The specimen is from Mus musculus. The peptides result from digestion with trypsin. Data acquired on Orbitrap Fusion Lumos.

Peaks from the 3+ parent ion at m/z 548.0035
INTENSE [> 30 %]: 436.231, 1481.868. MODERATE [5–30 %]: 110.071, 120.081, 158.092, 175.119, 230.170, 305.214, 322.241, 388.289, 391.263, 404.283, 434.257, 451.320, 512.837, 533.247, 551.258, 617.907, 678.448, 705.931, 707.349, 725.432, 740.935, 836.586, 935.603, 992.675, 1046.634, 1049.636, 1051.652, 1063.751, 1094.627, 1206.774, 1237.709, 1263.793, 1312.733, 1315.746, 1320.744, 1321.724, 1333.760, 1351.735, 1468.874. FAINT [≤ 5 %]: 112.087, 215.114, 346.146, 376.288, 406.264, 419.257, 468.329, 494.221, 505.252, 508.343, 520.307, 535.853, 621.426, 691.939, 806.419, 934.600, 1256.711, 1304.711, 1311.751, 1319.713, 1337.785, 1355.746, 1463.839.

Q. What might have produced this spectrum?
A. (tmtpro)-VK(tmtpro)VGVN(deam)GFGR - 99%

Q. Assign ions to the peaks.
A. y1 175.119 | y4 436.231 | y5 551.258 | y7 707.349 | y8 806.419 | b1 404.283 | b2 836.586 | b3 2+ 468.329 | b4 992.675 | b6 1206.774 | b7 1263.793 | b8 2+ 705.931 | y1-NH3 158.092 | y2-NH3 215.114 | a1 376.288 | imm R-NH3 112.087 | imm F 120.081 | tag ion 305.214

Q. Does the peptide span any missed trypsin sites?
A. 1 missed, following K2.

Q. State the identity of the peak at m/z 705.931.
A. m/z 705.931 is due to b8 2+, that is, the first 8 residues (VKVGVNGF), charge 2+.

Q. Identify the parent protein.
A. Glyceraldehyde-3-phosphate dehydrogenase (Gapdh, P16858), residues 2 to 11 (shared; other genes: 2).